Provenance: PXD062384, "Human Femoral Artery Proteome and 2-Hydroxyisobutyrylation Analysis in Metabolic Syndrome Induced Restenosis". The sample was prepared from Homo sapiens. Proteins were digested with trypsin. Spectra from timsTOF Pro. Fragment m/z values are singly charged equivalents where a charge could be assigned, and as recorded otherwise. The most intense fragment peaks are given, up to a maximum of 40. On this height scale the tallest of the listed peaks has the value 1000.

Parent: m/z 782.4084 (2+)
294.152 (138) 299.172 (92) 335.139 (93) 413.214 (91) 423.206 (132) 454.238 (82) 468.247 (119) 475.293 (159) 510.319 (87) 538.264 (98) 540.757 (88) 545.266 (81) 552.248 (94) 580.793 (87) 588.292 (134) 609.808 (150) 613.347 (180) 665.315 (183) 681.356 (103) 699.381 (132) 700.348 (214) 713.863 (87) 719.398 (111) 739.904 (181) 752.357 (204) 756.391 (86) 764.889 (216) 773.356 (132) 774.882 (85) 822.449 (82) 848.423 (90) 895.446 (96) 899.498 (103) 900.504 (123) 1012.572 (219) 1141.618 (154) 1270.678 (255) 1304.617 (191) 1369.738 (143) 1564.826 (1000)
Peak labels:
* 1270.678 = y11
* 1012.572 = y9
* 700.348 = b13-18(2+)
* 752.357 = b7
* 1304.617 = b12
* 665.315 = b6
* 475.293 = y4
* 1141.618 = y10
* 1369.738 = y12
* 294.152 = b3
* 699.381 = y6
* 423.206 = b4
* 681.356 = y6-18
* 899.498 = y8
* 552.248 = b5
* 545.266 = b10(2+)
ID: GHVEELSISHQSLK
Match confidence: confident
Molecular formula: C67H110N20O23; Calculated mass: 1562.8053 Da; Precursor mass error: -1.9 ppm; Matched intensity: 41%; Backbone bonds with an ion: 9 of 13; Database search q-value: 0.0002; Source protein: Dystonin (DST, Q03001); Location: 3470-3483; Species: Homo sapiens; Order not fixed by the main ion series: G1-H2, S9-H10, Q11-S12, L13-K14